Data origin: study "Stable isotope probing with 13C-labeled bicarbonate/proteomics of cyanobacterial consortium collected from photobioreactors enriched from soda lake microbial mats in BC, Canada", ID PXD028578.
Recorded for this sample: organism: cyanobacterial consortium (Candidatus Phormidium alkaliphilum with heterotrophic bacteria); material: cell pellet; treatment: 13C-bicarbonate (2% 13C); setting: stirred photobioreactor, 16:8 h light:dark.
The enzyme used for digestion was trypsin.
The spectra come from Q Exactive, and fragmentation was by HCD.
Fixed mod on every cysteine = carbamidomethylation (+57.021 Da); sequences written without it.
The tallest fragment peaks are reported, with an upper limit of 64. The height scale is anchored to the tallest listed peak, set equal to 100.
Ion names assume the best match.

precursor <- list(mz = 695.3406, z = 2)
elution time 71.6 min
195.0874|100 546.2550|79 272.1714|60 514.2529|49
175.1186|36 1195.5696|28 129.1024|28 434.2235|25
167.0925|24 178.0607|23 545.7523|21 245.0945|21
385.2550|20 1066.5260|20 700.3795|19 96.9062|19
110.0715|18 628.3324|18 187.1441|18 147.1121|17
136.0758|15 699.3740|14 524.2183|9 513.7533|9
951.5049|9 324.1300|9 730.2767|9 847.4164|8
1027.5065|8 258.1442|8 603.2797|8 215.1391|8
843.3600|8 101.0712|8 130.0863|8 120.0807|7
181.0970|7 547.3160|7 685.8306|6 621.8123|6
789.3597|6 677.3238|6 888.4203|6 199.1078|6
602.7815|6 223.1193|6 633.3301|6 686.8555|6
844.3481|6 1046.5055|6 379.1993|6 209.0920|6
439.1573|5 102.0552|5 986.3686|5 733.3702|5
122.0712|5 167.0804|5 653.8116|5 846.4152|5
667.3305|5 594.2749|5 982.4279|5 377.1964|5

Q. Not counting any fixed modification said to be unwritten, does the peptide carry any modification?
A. The answer is no.

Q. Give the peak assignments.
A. 147.11 y(1) +K, 377.20 y(3) +TE, 434.22 y(4) +G, 547.32 y(5) +L, 951.50 y(8) +YQI, 1066.53 y(9) +D, 1195.57 y(10) +E, 195.09 b(2) +GH, 324.13 b(3) +E, 439.16 b(4) +D, 730.28 b(6) +YQ, 843.36 b(7) +I, 129.10 y(1)-18, 130.09 y(1)-17, 258.14 y(2)-18, 167.09 a(2), 101.07 imm Q, 102.06 imm E, 110.07 imm H, 136.08 imm Y

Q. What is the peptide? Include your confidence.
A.
1. GHEDYQILGTEK, high, 90%

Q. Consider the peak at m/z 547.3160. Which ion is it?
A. At m/z 547.3160: y(5), corresponding to the last 5 residues (LGTEK), charge 1+.

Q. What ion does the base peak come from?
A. The ion at m/z 195.0874 is b(2), corresponding to the first 2 residues (GH), charge 1+.

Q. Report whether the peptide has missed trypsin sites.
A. None present.